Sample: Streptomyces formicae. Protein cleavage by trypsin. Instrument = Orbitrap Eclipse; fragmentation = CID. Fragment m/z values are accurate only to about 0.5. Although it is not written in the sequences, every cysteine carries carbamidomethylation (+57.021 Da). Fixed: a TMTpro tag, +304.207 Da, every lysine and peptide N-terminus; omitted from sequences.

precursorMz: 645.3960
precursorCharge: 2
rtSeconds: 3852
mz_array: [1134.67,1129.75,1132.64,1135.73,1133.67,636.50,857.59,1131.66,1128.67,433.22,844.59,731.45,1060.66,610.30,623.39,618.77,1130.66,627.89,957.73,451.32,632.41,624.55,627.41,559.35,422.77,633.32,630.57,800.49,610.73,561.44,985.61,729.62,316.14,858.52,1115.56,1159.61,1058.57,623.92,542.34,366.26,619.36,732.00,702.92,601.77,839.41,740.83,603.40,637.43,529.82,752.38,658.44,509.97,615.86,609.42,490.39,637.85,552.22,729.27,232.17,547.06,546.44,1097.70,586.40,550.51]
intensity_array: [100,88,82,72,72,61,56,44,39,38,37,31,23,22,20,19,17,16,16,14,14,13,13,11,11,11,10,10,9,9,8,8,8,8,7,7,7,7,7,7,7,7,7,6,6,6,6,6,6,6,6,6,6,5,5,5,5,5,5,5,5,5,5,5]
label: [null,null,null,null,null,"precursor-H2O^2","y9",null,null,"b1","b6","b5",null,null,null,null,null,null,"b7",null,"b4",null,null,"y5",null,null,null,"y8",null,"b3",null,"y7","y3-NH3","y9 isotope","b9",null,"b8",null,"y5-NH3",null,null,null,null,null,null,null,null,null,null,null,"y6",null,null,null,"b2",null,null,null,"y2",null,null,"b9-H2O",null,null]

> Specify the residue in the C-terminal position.
It is arginine (R).

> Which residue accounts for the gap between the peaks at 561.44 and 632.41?
Gap: 70.97 | Match: alanine (A) | Residue mass: 71.04

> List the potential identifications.
- QGAAVLLTGR (99%)

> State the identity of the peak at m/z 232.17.
The signal at m/z 232.17 corresponds to y2, namely the last 2 residues (GR), charge 1+.